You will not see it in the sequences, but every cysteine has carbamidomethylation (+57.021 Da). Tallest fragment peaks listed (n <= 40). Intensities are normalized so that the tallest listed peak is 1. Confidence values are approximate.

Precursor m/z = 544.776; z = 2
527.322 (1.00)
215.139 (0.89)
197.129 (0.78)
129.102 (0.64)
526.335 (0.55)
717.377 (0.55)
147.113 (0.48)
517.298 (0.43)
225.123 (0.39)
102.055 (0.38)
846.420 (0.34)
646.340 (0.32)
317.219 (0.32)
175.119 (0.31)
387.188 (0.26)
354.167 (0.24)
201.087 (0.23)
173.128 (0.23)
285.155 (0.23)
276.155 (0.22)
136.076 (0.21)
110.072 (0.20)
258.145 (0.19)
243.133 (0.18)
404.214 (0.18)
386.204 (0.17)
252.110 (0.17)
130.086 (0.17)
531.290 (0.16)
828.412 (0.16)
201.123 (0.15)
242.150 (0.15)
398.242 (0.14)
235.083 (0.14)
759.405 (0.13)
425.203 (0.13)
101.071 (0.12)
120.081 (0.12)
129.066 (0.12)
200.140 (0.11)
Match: ELEAELQEK, probability 99%
Modified residues: none | Chemical formula: C46H77N11O19 | Share of listed intensity explained: 57% | Protein match: FERM domain-containing protein (DPMN_055454, A0A9D4CQT9) | Location: 513-521 | Precursor neutral mass: 1087.537 Da | Stretches of unproven order: E1-L2
Identified fragments: 147.11 (y1) | 276.16 (y2) | 404.21 (y3) | 517.30 (y4) | 646.34 (y5) | 717.38 (y6) | 846.42 (y7) | 243.13 (b2) | 129.10 (y1-H2O) | 130.09 (y1-NH3) | 258.15 (y2-H2O) | 386.20 (y3-H2O) | 387.19 (y3-NH3) | 828.41 (y7-H2O) | 225.12 (b2-H2O) | 354.17 (b3-H2O) | 425.20 (b4-H2O) | 102.06 (a1) | 215.14 (a2) | 201.09 (internal EA) | 242.15 (internal LQ) | 101.07 (immonium Q)

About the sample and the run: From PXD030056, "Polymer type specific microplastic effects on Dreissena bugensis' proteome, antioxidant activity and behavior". Sample from Dreissena rostriformis bugensis. Sample conditions: material: digestive gland. Proteins were subjected to digestion with trypsin. The instrument was Q Exactive HF-X.